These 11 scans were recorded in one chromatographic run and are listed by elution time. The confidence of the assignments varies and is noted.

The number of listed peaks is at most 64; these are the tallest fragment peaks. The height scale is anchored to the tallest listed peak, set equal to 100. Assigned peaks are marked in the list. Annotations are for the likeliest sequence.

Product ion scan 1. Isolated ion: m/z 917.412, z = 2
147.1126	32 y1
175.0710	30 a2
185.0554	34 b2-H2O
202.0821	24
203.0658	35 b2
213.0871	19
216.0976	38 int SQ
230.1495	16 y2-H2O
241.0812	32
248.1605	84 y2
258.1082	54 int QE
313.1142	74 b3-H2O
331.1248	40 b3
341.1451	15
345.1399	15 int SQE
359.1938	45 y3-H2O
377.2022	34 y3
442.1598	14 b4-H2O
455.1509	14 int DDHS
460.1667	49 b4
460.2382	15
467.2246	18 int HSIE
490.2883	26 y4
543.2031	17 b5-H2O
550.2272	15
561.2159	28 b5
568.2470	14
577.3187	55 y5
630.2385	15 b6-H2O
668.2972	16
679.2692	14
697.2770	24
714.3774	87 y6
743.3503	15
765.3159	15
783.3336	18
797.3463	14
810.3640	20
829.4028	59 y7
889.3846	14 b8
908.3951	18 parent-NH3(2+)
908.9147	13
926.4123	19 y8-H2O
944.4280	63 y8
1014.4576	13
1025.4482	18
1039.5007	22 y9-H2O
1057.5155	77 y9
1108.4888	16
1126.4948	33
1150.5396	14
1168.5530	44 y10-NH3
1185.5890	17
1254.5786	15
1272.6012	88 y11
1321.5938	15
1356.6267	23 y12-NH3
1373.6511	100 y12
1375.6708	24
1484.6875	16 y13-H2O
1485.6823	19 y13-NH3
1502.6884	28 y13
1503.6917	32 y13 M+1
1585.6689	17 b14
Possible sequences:
1) DSQETSQLDDHSIETK with an M+1 precursor, probability 99%
PTMs: none | Calculated monoisotopic mass: 1831.8072 Da | Intensity explained: 77% | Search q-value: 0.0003 | Protein: Osteopontin isoform X1 (SPP1, A0A6J2DGX8) | Taxon: Zalophus californianus

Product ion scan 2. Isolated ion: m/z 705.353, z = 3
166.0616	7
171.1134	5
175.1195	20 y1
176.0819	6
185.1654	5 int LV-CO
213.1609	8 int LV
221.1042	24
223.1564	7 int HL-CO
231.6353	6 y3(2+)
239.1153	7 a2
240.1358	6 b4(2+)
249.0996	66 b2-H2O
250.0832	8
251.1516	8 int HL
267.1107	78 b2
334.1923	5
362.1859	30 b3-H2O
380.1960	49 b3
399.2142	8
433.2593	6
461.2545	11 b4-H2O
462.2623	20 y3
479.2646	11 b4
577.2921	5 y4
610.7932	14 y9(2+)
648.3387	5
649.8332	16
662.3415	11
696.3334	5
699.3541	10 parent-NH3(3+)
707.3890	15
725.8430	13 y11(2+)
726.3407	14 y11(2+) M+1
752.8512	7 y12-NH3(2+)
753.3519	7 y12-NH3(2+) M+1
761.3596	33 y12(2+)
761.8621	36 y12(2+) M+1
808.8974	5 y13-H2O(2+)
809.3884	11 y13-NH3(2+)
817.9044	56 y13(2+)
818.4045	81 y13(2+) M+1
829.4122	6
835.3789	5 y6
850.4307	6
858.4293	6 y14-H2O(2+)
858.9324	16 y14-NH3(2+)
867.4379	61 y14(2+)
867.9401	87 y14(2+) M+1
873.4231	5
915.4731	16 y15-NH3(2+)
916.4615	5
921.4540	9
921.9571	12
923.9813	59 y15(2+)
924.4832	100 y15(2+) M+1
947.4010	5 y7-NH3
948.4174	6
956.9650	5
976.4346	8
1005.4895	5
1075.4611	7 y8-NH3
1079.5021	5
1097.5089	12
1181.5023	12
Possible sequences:
1) EHLVLATEKQEEEDRMR with an M+1 precursor, probability 99%
PTMs: none | Calculated monoisotopic mass: 2112.0270 Da | Intensity explained: 82% | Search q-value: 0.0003 | Protein: Angiotensinogen (AGT, A0A6J2D9B9) | Taxon: Zalophus californianus

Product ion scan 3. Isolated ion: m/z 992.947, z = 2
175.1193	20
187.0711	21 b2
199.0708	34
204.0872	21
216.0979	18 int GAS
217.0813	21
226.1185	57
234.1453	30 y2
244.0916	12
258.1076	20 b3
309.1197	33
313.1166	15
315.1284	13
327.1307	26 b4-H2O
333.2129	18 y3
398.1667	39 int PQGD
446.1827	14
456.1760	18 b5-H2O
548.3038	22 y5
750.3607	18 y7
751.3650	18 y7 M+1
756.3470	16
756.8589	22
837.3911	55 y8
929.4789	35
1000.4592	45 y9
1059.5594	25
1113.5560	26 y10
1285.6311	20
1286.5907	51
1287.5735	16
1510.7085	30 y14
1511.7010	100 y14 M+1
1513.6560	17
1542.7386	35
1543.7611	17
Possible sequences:
1) EGASEPQGDLYSSDSQVSK with an M+1 precursor, probability 90%
2) EGASEPQ[+0.9840]GDLYSSDSQVSK, probability 5%
The extra dalton could be deamidation or an isotope peak.
PTMs: none | Calculated monoisotopic mass: 1982.8705 Da | Intensity explained: 50% | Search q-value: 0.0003 | Protein: Secretogranin-1 (CHGB, A0A6J2FIW5) | Taxon: Zalophus californianus

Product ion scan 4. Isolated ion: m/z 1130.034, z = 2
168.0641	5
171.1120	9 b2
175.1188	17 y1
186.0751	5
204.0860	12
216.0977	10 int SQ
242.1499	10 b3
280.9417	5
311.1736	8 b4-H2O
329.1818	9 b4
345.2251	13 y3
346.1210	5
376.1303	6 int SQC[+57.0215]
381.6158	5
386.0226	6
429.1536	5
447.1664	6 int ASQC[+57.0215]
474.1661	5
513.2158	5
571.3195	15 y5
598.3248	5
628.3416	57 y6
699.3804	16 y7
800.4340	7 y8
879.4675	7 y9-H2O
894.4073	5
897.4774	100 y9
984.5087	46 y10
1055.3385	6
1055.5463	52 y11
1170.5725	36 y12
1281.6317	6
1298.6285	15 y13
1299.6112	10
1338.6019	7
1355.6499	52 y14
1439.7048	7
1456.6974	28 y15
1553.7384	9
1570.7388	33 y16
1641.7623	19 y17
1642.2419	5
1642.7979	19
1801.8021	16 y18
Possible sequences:
1) GLASQC[+57.0215]ANTGQDASPTAGPEAVR with an M+1 precursor, probability 99%
PTMs: carbamidomethylation on C6 | Calculated monoisotopic mass: 2257.0393 Da | Intensity explained: 81% | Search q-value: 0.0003 | Protein: Rho guanine nucleotide exchange factor 33 (ARHGEF33, A0A6J2F661) | Taxon: Zalophus californianus

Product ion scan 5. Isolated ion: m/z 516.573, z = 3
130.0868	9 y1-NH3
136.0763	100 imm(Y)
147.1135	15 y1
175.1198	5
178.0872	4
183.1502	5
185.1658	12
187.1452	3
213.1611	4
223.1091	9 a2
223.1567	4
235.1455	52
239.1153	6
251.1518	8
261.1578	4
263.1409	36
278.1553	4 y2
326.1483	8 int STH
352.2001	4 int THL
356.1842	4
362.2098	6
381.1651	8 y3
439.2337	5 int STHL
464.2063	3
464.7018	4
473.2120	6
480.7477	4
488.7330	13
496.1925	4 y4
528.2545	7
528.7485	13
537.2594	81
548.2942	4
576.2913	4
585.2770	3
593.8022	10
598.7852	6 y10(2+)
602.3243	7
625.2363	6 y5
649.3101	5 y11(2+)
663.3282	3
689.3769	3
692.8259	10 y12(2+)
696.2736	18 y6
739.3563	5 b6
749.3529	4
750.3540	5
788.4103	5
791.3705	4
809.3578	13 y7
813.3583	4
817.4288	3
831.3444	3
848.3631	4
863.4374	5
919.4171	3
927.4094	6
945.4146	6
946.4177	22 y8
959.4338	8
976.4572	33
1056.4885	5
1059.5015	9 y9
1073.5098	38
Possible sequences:
1) YSTHLHLAEDCMK, probability 99%
PTMs: none | Calculated monoisotopic mass: 1546.6908 Da | Intensity explained: 36% | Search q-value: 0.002 | Protein: Syntaxin-binding protein 1 (STXBP1, A0A6P9FFN3) | Taxon: Zalophus californianus

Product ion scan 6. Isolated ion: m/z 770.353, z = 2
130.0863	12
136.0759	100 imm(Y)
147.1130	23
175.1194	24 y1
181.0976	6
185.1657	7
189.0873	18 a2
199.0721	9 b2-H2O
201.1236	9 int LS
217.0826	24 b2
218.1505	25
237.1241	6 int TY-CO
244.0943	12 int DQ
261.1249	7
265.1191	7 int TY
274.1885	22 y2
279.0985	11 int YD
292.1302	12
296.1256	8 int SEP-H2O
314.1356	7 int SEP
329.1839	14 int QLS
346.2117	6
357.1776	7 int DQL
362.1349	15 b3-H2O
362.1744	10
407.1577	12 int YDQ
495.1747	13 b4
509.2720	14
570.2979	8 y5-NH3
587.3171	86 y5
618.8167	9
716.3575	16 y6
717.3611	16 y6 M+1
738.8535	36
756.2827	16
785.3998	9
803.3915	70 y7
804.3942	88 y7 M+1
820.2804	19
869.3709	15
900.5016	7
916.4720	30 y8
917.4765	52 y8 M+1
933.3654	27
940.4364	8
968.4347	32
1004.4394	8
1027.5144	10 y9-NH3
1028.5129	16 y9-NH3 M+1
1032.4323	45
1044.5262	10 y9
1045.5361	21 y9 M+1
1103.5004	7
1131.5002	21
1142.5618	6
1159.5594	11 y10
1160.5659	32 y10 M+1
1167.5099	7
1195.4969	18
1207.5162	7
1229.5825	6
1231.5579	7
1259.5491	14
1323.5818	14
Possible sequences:
1) DTYDQLSEPSEVR with an M+1 precursor, probability 99%
PTMs: none | Calculated monoisotopic mass: 1537.6896 Da | Intensity explained: 63% | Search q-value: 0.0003 | Protein: Plectin (PLEC, A0A6J2E8Z3) | Taxon: Zalophus californianus

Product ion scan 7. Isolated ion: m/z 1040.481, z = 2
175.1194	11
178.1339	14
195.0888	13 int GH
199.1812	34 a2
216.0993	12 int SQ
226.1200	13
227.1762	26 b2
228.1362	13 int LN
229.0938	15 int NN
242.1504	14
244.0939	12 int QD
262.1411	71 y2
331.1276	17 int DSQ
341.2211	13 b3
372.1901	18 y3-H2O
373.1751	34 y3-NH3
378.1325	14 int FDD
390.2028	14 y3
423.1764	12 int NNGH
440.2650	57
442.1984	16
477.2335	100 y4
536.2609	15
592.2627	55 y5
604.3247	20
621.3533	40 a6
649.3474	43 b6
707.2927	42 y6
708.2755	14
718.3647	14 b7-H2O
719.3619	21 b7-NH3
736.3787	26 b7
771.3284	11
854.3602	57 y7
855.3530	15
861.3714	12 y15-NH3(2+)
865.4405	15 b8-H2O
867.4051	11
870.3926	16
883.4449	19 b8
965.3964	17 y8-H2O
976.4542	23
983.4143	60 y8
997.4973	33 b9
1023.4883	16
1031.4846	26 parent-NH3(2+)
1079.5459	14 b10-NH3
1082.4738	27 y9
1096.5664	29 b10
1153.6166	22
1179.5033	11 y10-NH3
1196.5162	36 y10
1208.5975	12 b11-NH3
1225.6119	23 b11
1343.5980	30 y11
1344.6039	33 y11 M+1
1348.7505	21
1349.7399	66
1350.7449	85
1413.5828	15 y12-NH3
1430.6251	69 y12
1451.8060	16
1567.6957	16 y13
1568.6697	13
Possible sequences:
1) ILNNGHSFNVEFDDSQDK with an M+1 precursor, probability 99%
PTMs: none | Calculated monoisotopic mass: 2077.9341 Da | Intensity explained: 71% | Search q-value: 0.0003 | Protein: Carbonic anhydrase (CA2, A0A6J2EHZ4) | Taxon: Zalophus californianus

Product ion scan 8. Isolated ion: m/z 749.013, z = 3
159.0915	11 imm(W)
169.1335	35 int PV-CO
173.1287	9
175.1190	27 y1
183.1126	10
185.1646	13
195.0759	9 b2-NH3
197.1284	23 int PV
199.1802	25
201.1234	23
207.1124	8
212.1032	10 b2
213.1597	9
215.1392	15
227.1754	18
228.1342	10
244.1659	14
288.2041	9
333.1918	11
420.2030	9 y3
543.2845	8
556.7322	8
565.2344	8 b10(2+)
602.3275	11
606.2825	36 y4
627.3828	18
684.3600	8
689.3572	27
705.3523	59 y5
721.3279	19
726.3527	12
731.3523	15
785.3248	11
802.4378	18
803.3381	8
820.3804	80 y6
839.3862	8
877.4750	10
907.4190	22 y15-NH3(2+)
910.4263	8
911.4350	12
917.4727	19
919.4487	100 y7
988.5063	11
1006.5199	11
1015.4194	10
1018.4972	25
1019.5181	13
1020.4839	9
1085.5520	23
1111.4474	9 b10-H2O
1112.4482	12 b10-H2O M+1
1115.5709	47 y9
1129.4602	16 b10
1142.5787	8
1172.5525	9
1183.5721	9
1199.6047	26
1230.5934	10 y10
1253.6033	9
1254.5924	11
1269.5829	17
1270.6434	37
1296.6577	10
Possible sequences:
1) NPDSHGYDKDPVVDVWNMR with an M+1 precursor, probability 99%
PTMs: none | Calculated monoisotopic mass: 2243.0066 Da | Intensity explained: 45% | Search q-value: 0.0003 | Protein: NADH dehydrogenase [ubiquinone] 1 beta subcomplex subunit 11, mitochondrial (NDUFB11, A0A6J2EBM4) | Taxon: Zalophus californianus

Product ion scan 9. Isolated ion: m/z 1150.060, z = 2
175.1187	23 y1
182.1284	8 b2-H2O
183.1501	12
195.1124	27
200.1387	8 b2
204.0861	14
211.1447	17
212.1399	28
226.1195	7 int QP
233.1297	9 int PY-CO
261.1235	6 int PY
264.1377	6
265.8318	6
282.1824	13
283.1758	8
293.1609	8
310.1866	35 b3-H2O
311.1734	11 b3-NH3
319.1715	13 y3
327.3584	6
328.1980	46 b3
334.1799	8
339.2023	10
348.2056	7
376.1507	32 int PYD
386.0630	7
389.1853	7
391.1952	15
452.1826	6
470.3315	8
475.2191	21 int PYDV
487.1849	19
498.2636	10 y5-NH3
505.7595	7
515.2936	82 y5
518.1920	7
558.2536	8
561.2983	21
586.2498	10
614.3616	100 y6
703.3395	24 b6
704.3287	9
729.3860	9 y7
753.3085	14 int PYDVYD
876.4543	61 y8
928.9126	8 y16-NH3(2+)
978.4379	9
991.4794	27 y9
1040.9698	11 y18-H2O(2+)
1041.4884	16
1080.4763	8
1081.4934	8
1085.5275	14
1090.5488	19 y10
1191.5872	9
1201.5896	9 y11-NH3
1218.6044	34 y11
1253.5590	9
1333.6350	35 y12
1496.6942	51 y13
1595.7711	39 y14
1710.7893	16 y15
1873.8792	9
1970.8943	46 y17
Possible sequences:
1) KAQPYDVYDQVDFDVPVGSR with an M+1 precursor, probability 99%
PTMs: none | Calculated monoisotopic mass: 2297.0964 Da | Intensity explained: 68% | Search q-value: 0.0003 | Protein: NADH dehydrogenase [ubiquinone] iron-sulfur protein 2, mitochondrial (NDUFS2, A0A6J2ECS5) | Taxon: Zalophus californianus

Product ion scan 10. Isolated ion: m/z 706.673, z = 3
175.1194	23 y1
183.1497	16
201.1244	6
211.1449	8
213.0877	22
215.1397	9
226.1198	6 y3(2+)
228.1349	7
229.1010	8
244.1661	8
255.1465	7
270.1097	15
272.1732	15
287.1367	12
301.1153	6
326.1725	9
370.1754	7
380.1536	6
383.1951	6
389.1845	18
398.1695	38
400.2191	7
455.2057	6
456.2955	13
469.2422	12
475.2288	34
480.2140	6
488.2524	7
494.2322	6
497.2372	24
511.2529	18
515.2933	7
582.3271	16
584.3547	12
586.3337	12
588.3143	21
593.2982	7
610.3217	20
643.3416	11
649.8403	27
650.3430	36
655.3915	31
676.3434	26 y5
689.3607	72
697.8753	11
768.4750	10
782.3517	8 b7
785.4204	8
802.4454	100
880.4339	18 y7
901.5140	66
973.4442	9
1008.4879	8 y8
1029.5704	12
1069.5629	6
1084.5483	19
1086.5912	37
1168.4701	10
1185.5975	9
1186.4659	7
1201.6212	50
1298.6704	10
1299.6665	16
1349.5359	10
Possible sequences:
1) GVMDHLEQQAQGFPQEFR with an M+1 precursor, probability 60%
2) none of these, probability 40%

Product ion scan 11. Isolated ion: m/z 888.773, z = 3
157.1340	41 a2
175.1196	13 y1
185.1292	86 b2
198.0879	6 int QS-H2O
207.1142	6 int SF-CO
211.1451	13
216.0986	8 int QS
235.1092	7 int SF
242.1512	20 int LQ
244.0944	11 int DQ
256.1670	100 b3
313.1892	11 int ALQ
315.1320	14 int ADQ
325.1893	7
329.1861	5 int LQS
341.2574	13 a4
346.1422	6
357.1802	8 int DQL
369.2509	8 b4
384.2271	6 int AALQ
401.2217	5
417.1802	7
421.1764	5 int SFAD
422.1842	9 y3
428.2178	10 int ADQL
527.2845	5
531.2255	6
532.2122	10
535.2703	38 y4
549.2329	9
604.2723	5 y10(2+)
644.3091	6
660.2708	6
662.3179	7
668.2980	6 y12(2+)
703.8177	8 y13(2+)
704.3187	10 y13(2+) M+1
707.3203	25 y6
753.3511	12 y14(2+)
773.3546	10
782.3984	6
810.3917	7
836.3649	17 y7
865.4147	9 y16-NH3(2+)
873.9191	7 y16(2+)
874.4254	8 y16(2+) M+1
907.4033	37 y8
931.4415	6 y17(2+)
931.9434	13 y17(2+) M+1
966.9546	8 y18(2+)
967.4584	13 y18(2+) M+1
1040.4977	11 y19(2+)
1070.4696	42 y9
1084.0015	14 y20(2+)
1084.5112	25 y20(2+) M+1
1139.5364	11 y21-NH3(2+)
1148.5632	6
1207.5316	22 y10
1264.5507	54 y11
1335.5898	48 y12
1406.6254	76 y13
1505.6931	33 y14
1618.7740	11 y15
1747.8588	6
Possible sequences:
1) IAALQSFADQLVAAGHYAEGDIC[+57.0215]SR with an M+1 precursor, probability 99%
PTMs: carbamidomethylation on C23 | Calculated monoisotopic mass: 2662.2809 Da | Intensity explained: 89% | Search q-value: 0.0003 | Protein: Spectrin alpha chain, non-erythrocytic 1 (SPTAN1, A0A6J2F0Q8) | Taxon: Zalophus californianus

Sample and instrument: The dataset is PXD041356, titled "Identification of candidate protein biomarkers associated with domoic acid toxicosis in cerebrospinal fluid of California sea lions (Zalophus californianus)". The sample was taken from Zalophus californianus. Proteomics of cerebrospinal fluid from stranded California sea lions to find candidate biomarkers of domoic acid toxicosis. Animals were grouped as acute toxicosis (n=8), chronic toxicosis (n=19) or no toxicosis (n=13), with 40 post-mortem CSF samples analysed label-free. Post-mortem CSF (100 µg protein) lysed in SDS/TEAB, reduced with DTT, alkylated with chloroacetamide, S-Trap trypsin digestion, C18 cleanup; nano-LC C18 65 min gradient on Orbitrap Fusion Lumos, positive mode, DDA with HCD. The protease used was trypsin. Instrument: Orbitrap Fusion Lumos.